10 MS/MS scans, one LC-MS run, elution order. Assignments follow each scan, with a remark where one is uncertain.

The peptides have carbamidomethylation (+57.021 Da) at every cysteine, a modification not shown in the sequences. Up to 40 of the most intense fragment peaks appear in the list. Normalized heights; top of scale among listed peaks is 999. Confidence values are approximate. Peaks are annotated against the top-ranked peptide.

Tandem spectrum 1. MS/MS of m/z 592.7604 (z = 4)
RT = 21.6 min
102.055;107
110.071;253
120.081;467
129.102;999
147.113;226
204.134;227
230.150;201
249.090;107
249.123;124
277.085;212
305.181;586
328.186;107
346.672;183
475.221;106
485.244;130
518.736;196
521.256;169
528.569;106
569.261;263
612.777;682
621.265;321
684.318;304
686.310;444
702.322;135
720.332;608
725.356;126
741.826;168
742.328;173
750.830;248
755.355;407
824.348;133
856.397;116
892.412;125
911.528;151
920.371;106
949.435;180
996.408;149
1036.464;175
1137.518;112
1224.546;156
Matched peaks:
147.113	y1
204.134	y2
305.181	y3
521.256	y5
684.318	y6
755.355	y7
892.412	y8
949.435	y9
475.221	y9^2+
1036.464	y10
518.736	y10^2+
1137.518	y11
569.261	y11^2+
1224.546	y12
612.777	y12^2+
686.310	y13^2+
750.830	y14^2+
824.348	y15^2+
230.150	b2
621.265	b6
720.332	b7
996.408	b9
129.102	y1-H2O
741.826	y14-H2O^2+
702.322	b7-H2O
249.090	int M(+15.99)E-CO
277.085	int M(+15.99)E
102.055	Imm-E
110.071	Imm-H
120.081	Imm-F
742.328	y14-H2O^2+ isotope
Rank 1: TKSCSGVM(+15.99)EFSTSGHAYTDTGK selected as M+1 (99%)

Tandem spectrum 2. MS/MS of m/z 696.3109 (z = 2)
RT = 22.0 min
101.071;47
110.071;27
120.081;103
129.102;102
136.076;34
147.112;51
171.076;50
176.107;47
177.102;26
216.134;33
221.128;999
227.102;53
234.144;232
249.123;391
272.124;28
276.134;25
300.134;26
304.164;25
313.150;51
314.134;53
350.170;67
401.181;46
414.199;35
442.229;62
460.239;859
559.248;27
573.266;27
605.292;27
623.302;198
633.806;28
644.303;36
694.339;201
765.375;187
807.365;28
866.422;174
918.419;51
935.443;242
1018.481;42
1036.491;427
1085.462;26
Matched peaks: no ion series assigned
Rank 1: no reliable match

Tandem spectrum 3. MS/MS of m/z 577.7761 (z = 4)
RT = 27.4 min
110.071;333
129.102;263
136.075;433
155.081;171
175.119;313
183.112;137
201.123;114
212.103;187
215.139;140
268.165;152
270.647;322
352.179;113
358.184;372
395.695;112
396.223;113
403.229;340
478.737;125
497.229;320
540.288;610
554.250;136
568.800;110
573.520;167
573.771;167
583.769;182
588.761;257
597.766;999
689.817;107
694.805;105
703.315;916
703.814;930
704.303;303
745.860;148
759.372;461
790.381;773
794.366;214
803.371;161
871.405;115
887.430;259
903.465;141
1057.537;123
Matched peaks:
175.119	y1
403.229	y3
540.288	y4
270.647	y4^2+
352.179	y5^2+
790.381	y6
395.695	y6^2+
903.465	y7
358.184	b5^2+
497.229	b7^2+
554.250	b9^2+
597.766	b10^2+
703.315	b12^2+
803.371	b14^2+
588.761	b10-H2O^2+
694.805	b12-NH3^2+
794.366	b14-H2O^2+
573.520	parent-NH3^4+
183.112	int LS-H2O
201.123	int LS
212.103	int PN
110.071	Imm-H
136.075	Imm-Y
573.771	parent-NH3^4+ isotope
703.814	b12^2+ isotope
Rank 1: W(+3.99)RRPDYDGGSPNLSYHVER (85%)

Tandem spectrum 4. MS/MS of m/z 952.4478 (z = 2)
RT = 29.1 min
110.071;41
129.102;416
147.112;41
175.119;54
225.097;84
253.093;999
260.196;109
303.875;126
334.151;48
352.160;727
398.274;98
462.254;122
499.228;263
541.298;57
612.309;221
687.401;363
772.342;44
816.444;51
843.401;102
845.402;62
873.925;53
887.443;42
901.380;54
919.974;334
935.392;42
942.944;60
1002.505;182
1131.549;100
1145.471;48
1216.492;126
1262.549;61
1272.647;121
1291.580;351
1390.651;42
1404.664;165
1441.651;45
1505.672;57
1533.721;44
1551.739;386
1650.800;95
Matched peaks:
147.112	y1
260.196	y2
462.254	y4
687.401	y6
816.444	y7
1002.505	y9
1131.549	y10
1291.580	y11
1404.664	y12
1551.739	y13
1650.800	y14
253.093	b2
352.160	b3
499.228	b4
612.309	b5
772.342	b6
901.380	b7
1216.492	b10
129.102	y1-H2O
1533.721	y13-H2O
334.151	b3-H2O
225.097	a2
942.944	parent-H2O^2+
541.298	int PKSDL
110.071	Imm-H
Rank 1: DHVFLCEGEEPKSDLK selected as M+1 (99%)

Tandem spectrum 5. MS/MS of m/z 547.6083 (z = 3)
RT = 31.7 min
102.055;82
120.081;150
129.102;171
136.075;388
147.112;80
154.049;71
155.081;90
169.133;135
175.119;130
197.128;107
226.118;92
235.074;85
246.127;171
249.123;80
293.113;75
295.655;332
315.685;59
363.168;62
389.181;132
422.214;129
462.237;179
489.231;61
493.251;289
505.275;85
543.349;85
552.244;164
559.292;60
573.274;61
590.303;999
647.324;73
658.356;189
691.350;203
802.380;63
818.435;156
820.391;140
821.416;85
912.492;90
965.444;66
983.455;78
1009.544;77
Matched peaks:
175.119	y1
422.214	y3
493.251	y4
590.303	y5
295.655	y5^2+
691.350	y6
820.391	y7
983.455	y8
235.074	b2
363.168	b3
462.237	b4
559.292	b5
658.356	b6
821.416	b7
573.274	y5-NH3
802.380	y7-H2O
965.444	y8-H2O
169.133	int VP-CO
197.128	int VP
226.118	int PAG
293.113	int YE
489.231	int PVYE
102.055	Imm-E
136.075	Imm-Y
Rank 1: SM(+15.99)KVPVYETPAGW(+3.99)R (90%)

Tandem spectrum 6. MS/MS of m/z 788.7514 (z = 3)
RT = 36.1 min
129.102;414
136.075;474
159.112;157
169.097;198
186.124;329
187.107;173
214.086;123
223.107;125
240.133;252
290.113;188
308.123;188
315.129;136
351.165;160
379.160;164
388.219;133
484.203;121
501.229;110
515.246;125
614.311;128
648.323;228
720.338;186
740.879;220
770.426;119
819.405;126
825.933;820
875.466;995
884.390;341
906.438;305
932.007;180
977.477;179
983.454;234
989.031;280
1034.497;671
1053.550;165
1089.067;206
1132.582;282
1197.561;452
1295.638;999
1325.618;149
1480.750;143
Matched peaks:
884.390	y7
983.454	y8
1295.638	y11
648.323	y11^2+
1480.750	y13
740.879	y13^2+
825.933	y15^2+
875.466	y16^2+
932.007	y17^2+
989.031	y18^2+
1053.550	y19^2+
1089.067	y20^2+
1132.582	y21^2+
187.107	b2
501.229	b5
614.311	b6
169.097	b2-H2O
240.133	b3-H2O
484.203	b5-NH3
159.112	a2
186.124	int GK
315.129	int AEN
136.075	Imm-Y
Rank 1: VSAENIVGIGKPSKVSECYVAR selected as M+1 (99%)

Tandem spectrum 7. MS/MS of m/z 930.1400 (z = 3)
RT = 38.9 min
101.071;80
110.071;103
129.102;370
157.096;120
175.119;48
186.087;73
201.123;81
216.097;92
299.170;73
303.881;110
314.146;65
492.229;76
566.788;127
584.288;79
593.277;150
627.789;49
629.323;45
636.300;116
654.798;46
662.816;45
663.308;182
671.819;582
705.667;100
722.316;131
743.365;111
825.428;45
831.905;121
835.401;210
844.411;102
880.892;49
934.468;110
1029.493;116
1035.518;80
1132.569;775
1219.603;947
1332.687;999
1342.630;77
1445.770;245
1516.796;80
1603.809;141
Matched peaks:
492.229	y4
593.277	y5
722.316	y6
835.401	y7
934.468	y8
1035.518	y9
1132.569	y10
566.788	y10^2+
1219.603	y11
1332.687	y12
1445.770	y13
1516.796	y14
157.096	b2
629.323	b6
743.365	b7
844.411	b8
1029.493	b10
636.300	b12^2+
1342.630	b13
671.819	b13^2+
627.789	b12-NH3^2+
662.816	b13-H2O^2+
663.308	b13-NH3^2+
129.102	a2
186.087	int GQ
201.123	int IS
216.097	int SQ
299.170	int NAI
314.146	int GQQ
101.071	Imm-Q
Rank 1: GVSQKENTGQQNAIISPTVLETSEEK selected as M+1 (99%)

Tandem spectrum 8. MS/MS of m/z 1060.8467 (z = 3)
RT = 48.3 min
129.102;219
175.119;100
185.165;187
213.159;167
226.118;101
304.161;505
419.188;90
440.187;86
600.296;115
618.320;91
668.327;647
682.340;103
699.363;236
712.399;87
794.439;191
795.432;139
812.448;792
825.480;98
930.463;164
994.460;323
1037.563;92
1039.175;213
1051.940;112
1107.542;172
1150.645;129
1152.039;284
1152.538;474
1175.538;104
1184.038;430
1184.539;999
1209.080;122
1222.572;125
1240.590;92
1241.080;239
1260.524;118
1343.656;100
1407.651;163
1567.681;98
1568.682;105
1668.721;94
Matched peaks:
175.119	y1
304.161	y2
419.188	y3
618.320	y5
994.460	y9
1107.542	y10
1222.572	y11
1407.651	y14
1567.681	y15
1668.721	y16
1184.038	y23^2+
1240.590	y24^2+
213.159	b2
699.363	b6
812.448	b7
1037.563	b10
1150.645	b11
930.463	y9-CH4SO
1343.656	y14-CH4SO
1152.039	y23-CH4SO^2+
682.340	b6-NH3
794.439	b7-H2O
185.165	a2
226.118	int PGA
1152.538	y23-CH4SO^2+ isotope
1184.539	y23^2+ isotope
1568.682	y15 isotope
Rank 1: VLEDNKLPGAICSLTCGGADIGTAM(+15.99)AKDER selected as M+2 (99%)

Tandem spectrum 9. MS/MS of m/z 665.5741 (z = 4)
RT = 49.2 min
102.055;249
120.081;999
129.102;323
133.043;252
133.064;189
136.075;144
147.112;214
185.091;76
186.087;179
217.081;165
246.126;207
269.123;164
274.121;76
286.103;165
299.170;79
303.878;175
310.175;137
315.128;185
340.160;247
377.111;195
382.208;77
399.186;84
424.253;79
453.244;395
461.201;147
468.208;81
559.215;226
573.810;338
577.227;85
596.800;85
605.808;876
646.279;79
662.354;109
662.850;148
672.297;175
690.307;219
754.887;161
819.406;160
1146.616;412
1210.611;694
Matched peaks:
147.112	y1
310.175	y2
1210.611	y10
605.808	y10^2+
662.354	y11^2+
754.887	y13^2+
819.406	y14^2+
217.081	b2
377.111	b3
577.227	b5
690.307	b6
129.102	y1-H2O
1146.616	y10-CH4SO
573.810	y10-CH4SO^2+
596.800	y10-H2O^2+
559.215	b5-H2O
672.297	b6-H2O
185.091	int PS
186.087	int NA
246.126	int CL-CO
274.121	int CL
299.170	int NAI
315.128	int ENA
461.201	int PSFE
646.279	int PSFENA
102.055	Imm-E
120.081	Imm-F
133.043	Imm-C(cam)
136.075	Imm-Y
662.850	y11^2+ isotope
Rank 1: TDCLSLPSFENAIPM(+15.99)GEKKDVYK selected as M+1 (85%)

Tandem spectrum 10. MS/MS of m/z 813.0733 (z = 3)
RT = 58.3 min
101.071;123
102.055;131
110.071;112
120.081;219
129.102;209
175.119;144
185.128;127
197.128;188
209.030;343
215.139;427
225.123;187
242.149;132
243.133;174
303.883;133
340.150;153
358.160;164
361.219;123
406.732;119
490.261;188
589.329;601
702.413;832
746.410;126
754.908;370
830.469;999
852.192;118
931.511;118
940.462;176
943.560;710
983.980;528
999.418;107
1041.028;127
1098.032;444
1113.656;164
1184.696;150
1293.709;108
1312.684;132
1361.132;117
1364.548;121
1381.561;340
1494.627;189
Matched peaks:
175.119	y1
361.219	y3
490.261	y4
589.329	y5
702.413	y6
830.469	y7
943.560	y8
1113.656	y10
1184.696	y11
746.410	y14^2+
940.462	y17^2+
983.980	y18^2+
1098.032	y20^2+
243.133	b2
358.160	b3
1381.561	b13
1494.627	b14
406.732	y7-H2O^2+
225.123	b2-H2O
340.150	b3-H2O
1364.548	b13-NH3
102.055	a1
215.139	a2
242.149	int LQ
101.071	Imm-Q
Rank 1: ELDLSNNCLGDAGILQLVESVR plus a sodium ion in place of a proton (+21.982 Da), site not determined (90%)

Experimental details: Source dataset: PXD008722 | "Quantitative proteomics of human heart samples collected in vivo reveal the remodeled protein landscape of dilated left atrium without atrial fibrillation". This one is from Homo sapiens. Sample conditions: material: right atrium biopsy; clinical group: mitral valve regurgitation; fraction: 2. For digestion, trypsin was used. Which instrument and fragmentation? Q Exactive and HCD.